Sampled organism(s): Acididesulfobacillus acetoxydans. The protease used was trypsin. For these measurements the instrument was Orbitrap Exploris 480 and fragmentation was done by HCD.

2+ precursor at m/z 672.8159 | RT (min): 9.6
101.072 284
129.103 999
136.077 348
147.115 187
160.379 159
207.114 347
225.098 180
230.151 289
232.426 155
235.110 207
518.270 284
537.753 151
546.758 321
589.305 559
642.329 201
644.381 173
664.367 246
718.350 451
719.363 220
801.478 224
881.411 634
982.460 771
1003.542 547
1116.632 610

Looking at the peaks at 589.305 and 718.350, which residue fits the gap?
The interval measures 129.045 and matches glutamate (E), residue mass 129.043.

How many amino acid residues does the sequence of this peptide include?
It contains 12 residues.

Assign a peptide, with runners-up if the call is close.
- AYQTYEAGNTAR [99%]

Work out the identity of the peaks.
101.07 = immonium Q; 136.08 = immonium Y; 207.11 = a2; 235.11 = b2; 518.27 = y5; 546.76 = y10-H2O++; 589.31 = y6; 718.35 = y7; 881.41 = y8; 982.46 = y9